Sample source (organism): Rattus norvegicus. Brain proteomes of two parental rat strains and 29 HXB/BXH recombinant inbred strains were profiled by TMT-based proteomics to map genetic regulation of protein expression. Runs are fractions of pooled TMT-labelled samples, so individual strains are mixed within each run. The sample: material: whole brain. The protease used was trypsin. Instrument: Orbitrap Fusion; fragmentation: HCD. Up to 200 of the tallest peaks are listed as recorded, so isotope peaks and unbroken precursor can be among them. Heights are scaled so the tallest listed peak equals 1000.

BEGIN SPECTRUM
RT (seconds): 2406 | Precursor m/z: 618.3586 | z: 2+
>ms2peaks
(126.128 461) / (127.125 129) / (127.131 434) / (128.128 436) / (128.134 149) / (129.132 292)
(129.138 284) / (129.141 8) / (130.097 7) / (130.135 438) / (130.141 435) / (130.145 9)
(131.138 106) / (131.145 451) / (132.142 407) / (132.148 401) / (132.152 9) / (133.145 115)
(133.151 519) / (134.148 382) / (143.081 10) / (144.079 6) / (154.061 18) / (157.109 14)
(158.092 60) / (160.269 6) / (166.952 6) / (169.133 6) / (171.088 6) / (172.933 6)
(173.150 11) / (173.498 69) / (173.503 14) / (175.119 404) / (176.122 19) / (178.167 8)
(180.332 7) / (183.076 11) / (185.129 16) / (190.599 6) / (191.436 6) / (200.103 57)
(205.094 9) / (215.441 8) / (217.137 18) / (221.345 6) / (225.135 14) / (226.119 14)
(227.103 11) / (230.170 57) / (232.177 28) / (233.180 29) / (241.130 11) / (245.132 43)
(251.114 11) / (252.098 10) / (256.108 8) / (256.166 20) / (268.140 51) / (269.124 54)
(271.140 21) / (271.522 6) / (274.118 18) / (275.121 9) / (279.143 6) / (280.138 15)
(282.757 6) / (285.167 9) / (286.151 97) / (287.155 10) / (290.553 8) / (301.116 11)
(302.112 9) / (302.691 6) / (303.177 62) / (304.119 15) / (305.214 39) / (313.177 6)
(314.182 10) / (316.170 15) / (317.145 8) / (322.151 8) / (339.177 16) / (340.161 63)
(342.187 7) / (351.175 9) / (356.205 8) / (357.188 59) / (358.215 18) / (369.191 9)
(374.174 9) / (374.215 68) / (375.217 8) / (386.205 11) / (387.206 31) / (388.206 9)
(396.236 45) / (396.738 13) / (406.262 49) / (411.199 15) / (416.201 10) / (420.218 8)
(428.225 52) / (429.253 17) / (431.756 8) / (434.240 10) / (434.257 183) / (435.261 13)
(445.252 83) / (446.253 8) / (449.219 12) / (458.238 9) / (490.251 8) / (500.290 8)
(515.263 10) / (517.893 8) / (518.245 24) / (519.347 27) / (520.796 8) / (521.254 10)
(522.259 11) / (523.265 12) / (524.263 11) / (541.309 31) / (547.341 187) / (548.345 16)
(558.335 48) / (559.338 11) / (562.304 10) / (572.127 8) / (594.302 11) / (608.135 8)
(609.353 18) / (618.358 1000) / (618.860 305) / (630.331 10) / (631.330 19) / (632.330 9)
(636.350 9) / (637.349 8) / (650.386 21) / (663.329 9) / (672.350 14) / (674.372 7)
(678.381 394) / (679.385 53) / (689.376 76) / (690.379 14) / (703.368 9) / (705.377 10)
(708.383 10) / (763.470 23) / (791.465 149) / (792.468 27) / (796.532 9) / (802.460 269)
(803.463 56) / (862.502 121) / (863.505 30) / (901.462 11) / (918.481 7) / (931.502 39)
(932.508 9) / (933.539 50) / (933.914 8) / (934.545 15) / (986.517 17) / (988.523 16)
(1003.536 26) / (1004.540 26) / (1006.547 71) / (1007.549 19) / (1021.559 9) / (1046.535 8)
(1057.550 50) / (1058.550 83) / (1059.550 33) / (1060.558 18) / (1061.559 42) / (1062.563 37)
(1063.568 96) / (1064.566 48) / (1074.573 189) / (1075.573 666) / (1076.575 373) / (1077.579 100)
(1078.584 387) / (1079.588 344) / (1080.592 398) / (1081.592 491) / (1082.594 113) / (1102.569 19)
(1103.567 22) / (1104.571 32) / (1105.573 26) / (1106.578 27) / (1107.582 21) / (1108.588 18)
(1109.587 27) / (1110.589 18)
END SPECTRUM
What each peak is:
tag reporter: 126.13
tag reporter: 127.13
tag reporter: 127.13
tag reporter: 128.13
tag reporter: 128.13
tag reporter: 129.13
tag reporter: 129.14
tag reporter: 129.14
tag reporter: 130.14
tag reporter: 130.14
tag reporter: 130.15
tag reporter: 131.14
tag reporter: 131.15
tag reporter: 132.14
tag reporter: 132.15
tag reporter: 132.15
tag reporter: 133.15
tag reporter: 133.15
tag reporter: 134.15
y1-H2O: 157.11
y1-NH3: 158.09
y1: 175.12
y1 M+1: 176.12
int IAA: 256.17
int AAQ: 271.14
y2-H2O: 285.17
y2-NH3: 286.15
y2-NH3 M+1: 287.16
y2: 303.18
intact tag: 305.21
int MIA: 316.17
y3-H2O: 356.21
y3-NH3: 357.19
int IMI: 358.22
y3: 374.22
y3 M+1: 375.22
int MIAA: 387.21
int MIAA M+1: 388.21
a1: 406.26
y4-NH3: 428.23
int IMIA: 429.25
b1: 434.26
b1 M+1: 435.26
y4: 445.25
y4 M+1: 446.25
a2: 519.35
y5-NH3: 541.31
b2: 547.34
b2 M+1: 548.35
y5: 558.34
y5 M+1: 559.34
parent-H2O²⁺: 609.35
parent²⁺: 618.36
parent²⁺ M+1: 618.86
a3: 650.39
y6-NH3: 672.35
b3: 678.38
b3 M+1: 679.39
y6: 689.38
y6 M+1: 690.38
a4: 763.47
b4: 791.47
b4 M+1: 792.47
y7: 802.46
y7 M+1: 803.46
b5: 862.50
b5 M+1: 863.51
b6: 933.54
b6 M+1: 934.55
Top hit: [TMTpro]-EIMIAAQR - firm
Chemical formula: C47[13C]7H95N13[15N]2O15S | Precursor error: -0.2 ppm | Matched intensity: 65% | Backbone bonds with an ion: 7 of 7 | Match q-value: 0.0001 | Protein match: Cytochrome c oxidase subunit 5B, mitochondrial (Cox5b, P12075) | Protein positions: 50-57 | Order not fixed by the main ion series: none